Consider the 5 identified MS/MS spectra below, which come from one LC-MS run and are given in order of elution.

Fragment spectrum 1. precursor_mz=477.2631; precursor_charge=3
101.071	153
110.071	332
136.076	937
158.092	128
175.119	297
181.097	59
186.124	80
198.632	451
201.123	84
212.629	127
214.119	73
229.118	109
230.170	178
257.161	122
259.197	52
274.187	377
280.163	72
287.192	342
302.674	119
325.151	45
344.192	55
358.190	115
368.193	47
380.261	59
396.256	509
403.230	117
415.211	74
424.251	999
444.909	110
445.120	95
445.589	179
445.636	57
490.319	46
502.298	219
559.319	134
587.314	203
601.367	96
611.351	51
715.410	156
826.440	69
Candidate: (+229.16)-GHYQNVVEVR
Estimated confidence: near certain
Alternative assignments: none
Calculated monoisotopic mass: 1428.7677 Da | From protein: Semenogelin-1 (SEMG1, P04279) | Residues: 218-227
Annotation: 175.119 y1, 274.187 y2, 403.230 y3, 502.298 y4, 601.367 y5, 715.410 y6, 287.192 b1, 424.251 b2, 212.629 b2++, 587.314 b3, 358.190 b4++, 415.211 b5++, 158.092 y1-NH3, 257.161 y2-NH3, 826.440 y7-NH3, 259.197 a1, 396.256 a2, 559.319 a3, 186.124 internal NV-CO, 201.123 internal VE-CO, 214.119 internal NV, 229.118 internal VE, 101.071 imm(Q), 110.071 imm(H), 136.076 imm(Y), 230.170 cleaved tag

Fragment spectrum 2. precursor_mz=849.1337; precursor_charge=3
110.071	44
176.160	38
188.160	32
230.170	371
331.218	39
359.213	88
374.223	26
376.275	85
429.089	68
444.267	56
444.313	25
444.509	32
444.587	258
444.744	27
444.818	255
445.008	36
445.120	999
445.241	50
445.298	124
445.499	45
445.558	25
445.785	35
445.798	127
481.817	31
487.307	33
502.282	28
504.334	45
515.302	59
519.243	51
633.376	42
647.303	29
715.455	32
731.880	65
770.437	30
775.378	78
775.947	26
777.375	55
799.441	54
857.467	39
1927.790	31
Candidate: (+229.16)-SGQSADSK(+229.16)QDLLSHEQK(+229.16)
Estimated confidence: very likely
Alternative assignments: none
Calculated monoisotopic mass: 2544.3752 Da | From protein: Semenogelin-2 (SEMG2, Q02383) | Residues: 527-543
Annotation: 376.275 y1, 504.334 y2, 633.376 y3, 770.437 y4, 857.467 y5, 374.223 b2, 502.282 b3, 775.378 b6, 731.880 b10++, 487.307 y2-NH3, 110.071 imm(H), 230.170 cleaved tag

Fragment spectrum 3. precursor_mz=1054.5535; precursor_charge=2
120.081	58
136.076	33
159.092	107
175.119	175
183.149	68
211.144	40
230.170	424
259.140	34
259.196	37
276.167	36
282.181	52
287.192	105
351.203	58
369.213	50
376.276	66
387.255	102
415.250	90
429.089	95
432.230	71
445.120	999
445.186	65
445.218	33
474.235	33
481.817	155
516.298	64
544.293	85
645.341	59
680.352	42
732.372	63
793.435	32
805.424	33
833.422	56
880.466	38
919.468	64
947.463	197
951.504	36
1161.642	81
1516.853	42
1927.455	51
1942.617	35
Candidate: (+229.16)-GQETSTNPIASIFAWTR
Estimated confidence: near certain
Alternative assignments: none
Calculated monoisotopic mass: 2107.0901 Da | From protein: Isocitrate dehydrogenase [NADP] cytoplasmic (IDH1, O75874) | Residues: 322-338
Annotation: 175.119 y1, 276.167 y2, 680.352 y5, 793.435 y6, 880.466 y7, 951.504 y8, 1161.642 y10, 287.192 b1, 415.250 b2, 544.293 b3, 645.341 b4, 732.372 b5, 833.422 b6, 947.463 b7, 259.140 y2-NH3, 445.218 y3-NH3, 259.196 a1, 387.255 a2, 516.298 a3, 805.424 a6, 919.468 a7, 282.181 internal PIA, 369.213 internal PIAS, 120.081 imm(F), 159.092 imm(W), 230.170 cleaved tag

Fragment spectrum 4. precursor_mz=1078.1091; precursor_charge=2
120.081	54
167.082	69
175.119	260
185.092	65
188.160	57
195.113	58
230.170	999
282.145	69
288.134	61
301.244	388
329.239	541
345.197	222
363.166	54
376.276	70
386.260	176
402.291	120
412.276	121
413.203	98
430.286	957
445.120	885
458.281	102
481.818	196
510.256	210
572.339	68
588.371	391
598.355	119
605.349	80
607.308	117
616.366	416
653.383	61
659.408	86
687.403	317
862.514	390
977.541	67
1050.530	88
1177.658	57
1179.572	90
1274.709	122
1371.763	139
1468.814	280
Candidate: (+229.16)-VTWAPPPSIDLTNFLVR
Estimated confidence: near certain
Alternative assignments: none
Calculated monoisotopic mass: 2154.2040 Da | From protein: Fibronectin (FN1, P02751) | Residues: 1376-1392
Annotation: 175.119 y1, 862.514 y7, 977.541 y8, 1177.658 y10, 1274.709 y11, 1371.763 y12, 1468.814 y13, 329.239 b1, 430.286 b2, 616.366 b3, 687.403 b4, 412.276 b2-H2O, 598.355 b3-H2O, 301.244 a1, 402.291 a2, 588.371 a3, 659.408 a4, 167.082 internal PS-H2O, 185.092 internal PS, 195.113 internal PP, 282.145 internal PPS, 288.134 internal TW, 363.166 internal TNF, 413.203 internal PSID, 510.256 internal PPSID, 607.308 internal PPPSID, 120.081 imm(F), 230.170 cleaved tag

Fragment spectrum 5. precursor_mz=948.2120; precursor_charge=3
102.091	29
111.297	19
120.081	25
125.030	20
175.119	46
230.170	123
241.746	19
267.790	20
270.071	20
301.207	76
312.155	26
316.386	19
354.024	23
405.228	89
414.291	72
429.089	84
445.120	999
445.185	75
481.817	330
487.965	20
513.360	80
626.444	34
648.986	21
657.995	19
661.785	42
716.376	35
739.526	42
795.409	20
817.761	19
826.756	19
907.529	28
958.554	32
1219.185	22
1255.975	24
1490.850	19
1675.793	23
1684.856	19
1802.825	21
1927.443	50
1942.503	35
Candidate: (+229.16)-ALVILAK(+229.16)GAEEMETVIPVDVMR
Estimated confidence: very likely
Alternative assignments: none
Calculated monoisotopic mass: 2841.6114 Da | From protein: Parkinson disease protein 7 (PARK7, Q99497) | Residues: 6-27
Annotation: 175.119 y1, 405.228 y3, 716.376 y6, 1675.793 y15, 301.207 b1, 414.291 b2, 513.360 b3, 626.444 b4, 739.526 b5, 907.529 b13++, 230.170 cleaved tag

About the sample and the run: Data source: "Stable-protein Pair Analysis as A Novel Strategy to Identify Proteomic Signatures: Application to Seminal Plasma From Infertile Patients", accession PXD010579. The sample is from Homo sapiens. The sample: material: seminal plasma. Digested with trypsin. Tandem mass spectra were obtained on LTQ Orbitrap Velos by means of HCD fragmentation.